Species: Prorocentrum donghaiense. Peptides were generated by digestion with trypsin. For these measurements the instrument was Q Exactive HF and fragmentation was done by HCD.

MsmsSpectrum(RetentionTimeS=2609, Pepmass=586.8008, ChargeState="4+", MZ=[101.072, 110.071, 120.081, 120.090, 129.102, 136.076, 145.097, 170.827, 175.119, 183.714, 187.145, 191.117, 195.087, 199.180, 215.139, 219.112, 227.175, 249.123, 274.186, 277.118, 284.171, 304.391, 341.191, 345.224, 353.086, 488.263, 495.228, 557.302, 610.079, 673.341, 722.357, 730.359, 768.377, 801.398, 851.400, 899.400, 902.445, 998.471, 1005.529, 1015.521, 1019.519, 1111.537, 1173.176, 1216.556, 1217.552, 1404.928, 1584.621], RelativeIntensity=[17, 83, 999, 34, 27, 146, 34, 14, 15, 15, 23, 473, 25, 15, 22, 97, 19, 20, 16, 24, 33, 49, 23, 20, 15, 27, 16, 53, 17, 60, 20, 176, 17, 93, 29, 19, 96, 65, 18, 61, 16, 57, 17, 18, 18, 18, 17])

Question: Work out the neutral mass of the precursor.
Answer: Computed: 2343.174 Da. Method: (m/z − 1.00728) × 4.

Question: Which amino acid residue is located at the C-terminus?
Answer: Lysine (K)

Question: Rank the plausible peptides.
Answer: AFFENLGHSNVILTAGGGAFGHK
Match confidence: firm, 99%

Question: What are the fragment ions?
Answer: 120.081 [imm(F)]; 191.117 [a(2)]; 730.359 [y(8)]; 219.112 [b(2)]; 902.445 [y(10)]; 801.398 [y(9)]; 110.071 [imm(H)]; 1015.521 [y(11)]; 673.341 [y(7)]; 284.171 [y(2)]; 129.102 [y(1)-H2O]; 488.263 [y(4)]; 195.087 [GH internal]; 277.118 [FE internal]; 341.191 [y(3)]; 187.145 [LT-CO internal]; 215.139 [LT internal]; 722.357 [b(6)]; 249.123 [FE-CO internal]; 227.175 [IL internal]; 899.400 [b(8)-NH3]; 1217.552 [b(11) isotope]; 1216.556 [b(11)]; 495.228 [b(4)]; 199.180 [IL-CO internal]

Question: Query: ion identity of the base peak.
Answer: m/z 120.081 is assigned as imm(F), that is, the immonium ion of phenylalanine.

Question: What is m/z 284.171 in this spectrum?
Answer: m/z 284.171 is labelled y(2), which refers to the last 2 residues (HK), charge 1+.